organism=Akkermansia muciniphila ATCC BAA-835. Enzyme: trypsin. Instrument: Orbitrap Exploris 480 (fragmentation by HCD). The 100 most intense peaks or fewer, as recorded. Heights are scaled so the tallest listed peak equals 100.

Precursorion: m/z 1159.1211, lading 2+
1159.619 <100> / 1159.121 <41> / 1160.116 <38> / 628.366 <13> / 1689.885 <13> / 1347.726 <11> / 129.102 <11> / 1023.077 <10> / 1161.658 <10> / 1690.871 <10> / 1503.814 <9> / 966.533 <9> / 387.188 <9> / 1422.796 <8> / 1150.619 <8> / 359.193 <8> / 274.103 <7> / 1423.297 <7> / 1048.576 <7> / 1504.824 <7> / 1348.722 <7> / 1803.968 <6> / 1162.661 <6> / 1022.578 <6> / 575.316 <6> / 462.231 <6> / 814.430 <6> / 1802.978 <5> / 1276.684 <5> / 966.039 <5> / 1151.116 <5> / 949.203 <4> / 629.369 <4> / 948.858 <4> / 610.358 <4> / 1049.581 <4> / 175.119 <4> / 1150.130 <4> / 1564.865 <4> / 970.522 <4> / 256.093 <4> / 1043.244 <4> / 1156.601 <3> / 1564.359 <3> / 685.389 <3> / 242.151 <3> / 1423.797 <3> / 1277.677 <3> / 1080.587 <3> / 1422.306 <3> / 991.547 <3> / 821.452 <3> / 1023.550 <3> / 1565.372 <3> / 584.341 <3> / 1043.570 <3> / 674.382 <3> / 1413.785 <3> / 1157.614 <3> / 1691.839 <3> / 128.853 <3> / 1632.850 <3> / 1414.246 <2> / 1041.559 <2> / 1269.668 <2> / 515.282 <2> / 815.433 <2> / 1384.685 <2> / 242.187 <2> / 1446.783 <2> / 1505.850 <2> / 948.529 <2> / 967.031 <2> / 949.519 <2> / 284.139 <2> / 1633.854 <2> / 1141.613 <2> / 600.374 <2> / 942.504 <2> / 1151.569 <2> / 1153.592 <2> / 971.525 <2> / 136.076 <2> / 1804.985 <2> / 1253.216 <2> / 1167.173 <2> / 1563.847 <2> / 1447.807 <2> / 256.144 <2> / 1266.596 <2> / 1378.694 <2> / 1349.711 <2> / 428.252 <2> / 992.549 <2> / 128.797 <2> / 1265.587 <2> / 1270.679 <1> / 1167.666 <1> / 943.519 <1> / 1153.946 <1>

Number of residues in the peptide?
It contains 23 residues.

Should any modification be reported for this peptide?
The answer is no.

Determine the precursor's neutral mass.
Taking the proton mass 1.00728 off the m/z and then multiplying by 2 gives 2316.228 Da.

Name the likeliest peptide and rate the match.
  GTDIKLGEGVADLGGLFVLGTER (confidence 99%)

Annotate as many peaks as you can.
175.119: y1 | 462.231: y4 | 575.316: y5 | 674.382: y6 | 821.452: y7 | 991.547: y9 | 1048.576: y10 | 1161.658: y11 | 1276.684: y12 | 1347.726: y13 | 1446.783: y14 | 1503.814: y15 | 1632.850: y16 | 1689.885: y17 | 1802.978: y18 | 966.039: y19^2 | 1022.578: y20^2 | 274.103: b3 | 387.188: b4 | 515.282: b5 | 628.366: b6 | 685.389: b7 | 814.430: b8 | 970.522: b10 | 1041.559: b11 | 1269.668: b13 | 256.093: b3-H2O | 610.358: b6-H2O | 1023.550: b11-H2O | 359.193: a4 | 600.374: a6 | 1150.130: precursor-H2O^2 | 1150.619: precursor-NH3^2 | 1159.121: precursor^2 | 242.187: internal IK | 428.252: internal KLGE | 629.369: b6 13C | 815.433: b8 13C | 966.533: y19^2 13C | 967.031: y19^2 13C2 | 971.525: b10 13C | 992.549: y9 13C | 1023.077: y20^2 13C | 1049.581: y10 13C | 1151.116: precursor-NH3^2 13C | 1159.619: precursor^2 13C | 1160.116: precursor^2 13C2 | 1162.661: y11 13C | 1270.679: b13 13C | 1277.677: y12 13C | 1348.722: y13 13C | 1504.824: y15 13C | 1633.854: y16 13C | 1803.968: y18 13C | 1804.985: y18 13C2

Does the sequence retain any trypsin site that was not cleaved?
n = 1; after K5.

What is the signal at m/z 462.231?
Ion: y4. m/z: 462.231. Corresponds to the last 4 residues (GTER), charge 1+.